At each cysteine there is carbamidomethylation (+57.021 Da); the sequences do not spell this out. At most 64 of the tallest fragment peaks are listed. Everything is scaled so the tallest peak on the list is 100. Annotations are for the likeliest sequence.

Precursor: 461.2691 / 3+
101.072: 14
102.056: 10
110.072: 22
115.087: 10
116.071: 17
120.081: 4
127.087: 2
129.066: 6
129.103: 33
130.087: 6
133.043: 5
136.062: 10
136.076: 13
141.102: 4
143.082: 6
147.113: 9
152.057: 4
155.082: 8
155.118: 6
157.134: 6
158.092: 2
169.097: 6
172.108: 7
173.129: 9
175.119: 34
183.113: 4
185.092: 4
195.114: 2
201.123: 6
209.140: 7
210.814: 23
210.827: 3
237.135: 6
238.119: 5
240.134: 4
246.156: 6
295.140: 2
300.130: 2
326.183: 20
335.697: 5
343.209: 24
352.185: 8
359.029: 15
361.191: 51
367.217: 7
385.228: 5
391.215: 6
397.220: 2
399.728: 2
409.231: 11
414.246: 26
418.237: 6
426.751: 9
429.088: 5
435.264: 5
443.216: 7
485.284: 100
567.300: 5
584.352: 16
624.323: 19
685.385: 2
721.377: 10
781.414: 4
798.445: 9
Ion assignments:
Imm-Q	101.07
Imm-E	102.06
AA-CO internal	115.09
b2²⁺	129.10
AP-CO internal	141.10
AA internal	143.08
y1-NH3	158.09
AP internal	169.10
y3²⁺	172.11
y1	175.12
AAP internal	240.13
y2	246.16
GNQ internal	300.13
y3-NH3	326.18
b6²⁺	335.70
y3	343.21
b7-NH3²⁺	391.22
y4-NH3	397.22
b7²⁺	399.73
y4	414.25
y5	485.28
y6	584.35
b7-NH3	781.41
b7	798.45
Best candidate: KKIEGNQVAAPAR (99%)
PTMs: none
Cleavages seen: 8 of 12
Measured neutral mass: 1380.785 Da
Order taken from the database: I3-N6

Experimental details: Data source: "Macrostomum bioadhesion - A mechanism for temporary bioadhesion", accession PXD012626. The sample derives from Macrostomum lignano. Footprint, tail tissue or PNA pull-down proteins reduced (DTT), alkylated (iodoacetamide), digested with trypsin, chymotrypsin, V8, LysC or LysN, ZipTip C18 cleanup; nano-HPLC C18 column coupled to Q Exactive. Recorded for this sample: strain: DV1; material: tail tissue; extract: deglycosylated. Proteins were subjected to digestion with trypsin. Fragmentation: HCD; instrument: Q Exactive.